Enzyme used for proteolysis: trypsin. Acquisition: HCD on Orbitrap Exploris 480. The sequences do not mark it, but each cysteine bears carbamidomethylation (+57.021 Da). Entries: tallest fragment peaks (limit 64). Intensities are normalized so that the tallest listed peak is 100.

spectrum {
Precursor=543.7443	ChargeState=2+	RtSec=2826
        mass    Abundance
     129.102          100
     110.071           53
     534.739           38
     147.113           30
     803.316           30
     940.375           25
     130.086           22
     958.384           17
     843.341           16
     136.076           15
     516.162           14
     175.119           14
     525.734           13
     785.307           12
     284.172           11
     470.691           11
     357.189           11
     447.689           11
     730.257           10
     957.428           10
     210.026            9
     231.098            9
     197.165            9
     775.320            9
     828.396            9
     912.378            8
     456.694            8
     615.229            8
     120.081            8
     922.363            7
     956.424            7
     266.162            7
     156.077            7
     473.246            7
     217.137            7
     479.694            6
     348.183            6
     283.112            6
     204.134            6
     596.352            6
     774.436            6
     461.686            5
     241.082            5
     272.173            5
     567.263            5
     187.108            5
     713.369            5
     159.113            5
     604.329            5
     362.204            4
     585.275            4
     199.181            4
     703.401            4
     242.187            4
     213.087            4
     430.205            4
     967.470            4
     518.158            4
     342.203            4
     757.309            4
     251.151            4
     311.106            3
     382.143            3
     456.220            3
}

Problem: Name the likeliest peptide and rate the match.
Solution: EEDSRGEHK
Conf.: very strong
Alternative assignments: none close

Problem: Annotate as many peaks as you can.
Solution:
129.102,y1-H2O
110.071,imm. H
534.739,p-H2O++
147.113,y1
803.316,b7
940.375,b8
130.086,y1-NH3
785.307,b7-H2O
284.172,y2
470.691,b8++
357.189,y6++
231.098,a2
775.320,a7
828.396,y7
912.378,a8
922.363,b8-H2O
266.162,y2-H2O
348.183,y6-H2O++
461.686,b8-H2O++
241.082,b2-H2O
713.369,y6
430.205,int. SRGE

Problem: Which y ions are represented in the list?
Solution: y1, y2, y6 and y7.

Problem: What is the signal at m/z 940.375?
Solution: The signal at m/z 940.375 is annotated b8: the first 8 residues (EEDSRGEH), charge 1+.

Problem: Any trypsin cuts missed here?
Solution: The peptide has 1, after R5.